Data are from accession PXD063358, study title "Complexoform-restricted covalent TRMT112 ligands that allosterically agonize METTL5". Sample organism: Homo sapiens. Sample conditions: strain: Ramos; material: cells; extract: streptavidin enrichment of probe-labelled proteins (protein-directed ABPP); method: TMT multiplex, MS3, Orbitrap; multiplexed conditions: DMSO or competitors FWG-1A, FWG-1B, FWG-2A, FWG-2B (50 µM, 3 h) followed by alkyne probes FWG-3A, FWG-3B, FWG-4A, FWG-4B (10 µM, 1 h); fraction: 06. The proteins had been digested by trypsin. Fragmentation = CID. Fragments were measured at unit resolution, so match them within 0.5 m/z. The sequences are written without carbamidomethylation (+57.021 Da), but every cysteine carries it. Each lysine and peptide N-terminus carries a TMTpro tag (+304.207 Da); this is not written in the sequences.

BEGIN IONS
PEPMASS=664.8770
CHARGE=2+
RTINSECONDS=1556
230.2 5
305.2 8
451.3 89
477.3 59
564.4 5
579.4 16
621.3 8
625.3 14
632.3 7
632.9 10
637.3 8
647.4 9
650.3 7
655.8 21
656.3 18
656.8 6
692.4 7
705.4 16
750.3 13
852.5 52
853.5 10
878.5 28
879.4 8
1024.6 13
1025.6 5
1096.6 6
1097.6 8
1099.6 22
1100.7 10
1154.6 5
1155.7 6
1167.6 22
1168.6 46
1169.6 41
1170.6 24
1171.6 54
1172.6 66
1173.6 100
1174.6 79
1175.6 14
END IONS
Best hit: TACPSGK
Certainty: moderate
Measured neutral mass: 1327.739 Da
Labelled peaks: 451.3 -> y1, 477.3 -> b2, 637.3 -> b3, 655.8 -> precursor-H2O(2+), 692.4 -> y4, 852.5 -> y5, 853.5 -> y5 isotope, 878.5 -> b6, 879.4 -> b6 isotope